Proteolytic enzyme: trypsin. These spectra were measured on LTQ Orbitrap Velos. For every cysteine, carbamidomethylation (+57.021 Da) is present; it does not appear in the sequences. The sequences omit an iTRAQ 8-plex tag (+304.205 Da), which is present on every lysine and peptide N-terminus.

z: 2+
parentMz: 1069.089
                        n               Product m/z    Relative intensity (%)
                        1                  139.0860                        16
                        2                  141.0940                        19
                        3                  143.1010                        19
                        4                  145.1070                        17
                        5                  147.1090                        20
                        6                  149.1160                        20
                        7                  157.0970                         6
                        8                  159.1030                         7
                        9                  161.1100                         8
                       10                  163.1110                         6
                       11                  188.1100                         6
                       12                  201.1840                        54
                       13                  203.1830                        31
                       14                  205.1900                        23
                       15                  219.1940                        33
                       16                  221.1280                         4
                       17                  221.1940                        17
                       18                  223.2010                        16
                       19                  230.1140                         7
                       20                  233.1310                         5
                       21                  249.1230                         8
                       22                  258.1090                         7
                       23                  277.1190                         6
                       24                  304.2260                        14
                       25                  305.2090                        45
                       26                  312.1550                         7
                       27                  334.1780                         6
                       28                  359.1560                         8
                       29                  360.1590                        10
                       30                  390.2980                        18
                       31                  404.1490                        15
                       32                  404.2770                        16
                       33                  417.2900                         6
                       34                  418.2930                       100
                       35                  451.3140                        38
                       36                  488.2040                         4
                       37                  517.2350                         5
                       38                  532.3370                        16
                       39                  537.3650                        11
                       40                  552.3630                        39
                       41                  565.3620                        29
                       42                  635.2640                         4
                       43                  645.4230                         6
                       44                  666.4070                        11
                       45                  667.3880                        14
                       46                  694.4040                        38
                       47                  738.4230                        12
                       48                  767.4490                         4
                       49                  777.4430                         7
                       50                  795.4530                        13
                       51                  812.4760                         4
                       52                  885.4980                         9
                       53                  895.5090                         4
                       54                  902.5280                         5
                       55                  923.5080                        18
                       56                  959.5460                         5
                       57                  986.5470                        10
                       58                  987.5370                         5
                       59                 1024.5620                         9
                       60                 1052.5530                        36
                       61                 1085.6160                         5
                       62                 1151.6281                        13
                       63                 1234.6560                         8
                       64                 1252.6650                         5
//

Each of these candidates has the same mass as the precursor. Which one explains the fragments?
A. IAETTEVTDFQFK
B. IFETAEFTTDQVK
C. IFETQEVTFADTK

C - IFETQEVTFADTK. b and y ions matched in the spectrum: 2 for A, 5 for B and 15 for C.

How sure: high, 99%
Labelled peaks: int. TF-CO (221.1280), int. TQ (230.1140), int. TF (249.1230), int. QE (258.1090), int. FE (277.1190), whole tag (305.2090), int. ETQ (359.1560), a1 (390.2980), b1 (418.2930), y1 (451.3140), a2 (537.3650), y2 (552.3630), b2 (565.3620), a3 (666.4070), y3 (667.3880), b3 (694.4040), y4 (738.4230), b4-H2O (777.4430), b4 (795.4530), y5 (885.4980), a5 (895.5090), b5 (923.5080), y6 (986.5470), a6 (1024.5620), b6 (1052.5530), y7 (1085.6160), b7 (1151.6281), b8-H2O (1234.6560), b8 (1252.6650)